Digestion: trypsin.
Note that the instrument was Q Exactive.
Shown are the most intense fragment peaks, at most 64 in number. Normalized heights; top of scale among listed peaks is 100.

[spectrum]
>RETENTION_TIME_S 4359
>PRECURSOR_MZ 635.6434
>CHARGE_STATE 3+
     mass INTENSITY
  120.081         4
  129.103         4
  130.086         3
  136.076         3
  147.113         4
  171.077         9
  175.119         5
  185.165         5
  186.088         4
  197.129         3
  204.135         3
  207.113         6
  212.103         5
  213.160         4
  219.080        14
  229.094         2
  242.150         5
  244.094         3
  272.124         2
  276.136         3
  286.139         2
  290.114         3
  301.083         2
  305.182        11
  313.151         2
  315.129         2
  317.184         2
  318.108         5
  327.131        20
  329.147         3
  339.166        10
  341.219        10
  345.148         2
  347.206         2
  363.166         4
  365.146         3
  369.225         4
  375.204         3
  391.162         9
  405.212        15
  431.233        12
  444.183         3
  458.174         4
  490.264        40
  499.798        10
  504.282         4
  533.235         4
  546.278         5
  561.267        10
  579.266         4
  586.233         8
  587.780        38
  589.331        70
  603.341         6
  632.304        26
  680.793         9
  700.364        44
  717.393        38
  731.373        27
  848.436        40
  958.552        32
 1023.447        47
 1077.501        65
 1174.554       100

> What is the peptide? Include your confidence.
AAVDAGFVPNDMQVGQTGK [99%]

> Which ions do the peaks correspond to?
- y11, 1174.55
- y6, 589.33
- y10, 1077.50
- y7-NH3, 700.36
- y5, 490.26
- y8, 848.44
- y11 2+, 587.78
- y7, 717.39
- b8, 731.37
- b7, 632.30
- internal PND, 327.13
- y3, 305.18
- b4-H2O, 339.17
- internal DAGF, 391.16
- internal PNDMQ, 586.23
- b3, 242.15
- internal PN, 212.10
- y11-NH3 2+, 579.27
- internal GQ, 186.09
- y1-H2O, 129.10
- F immonium, 120.08
- y1, 147.11
- internal PNDM, 458.17
- internal AGF, 276.14
- y2, 204.14
- internal AGFV, 375.20
- internal VP, 197.13
- internal DAG, 244.09
- y1-NH3, 130.09
- internal AVD, 286.14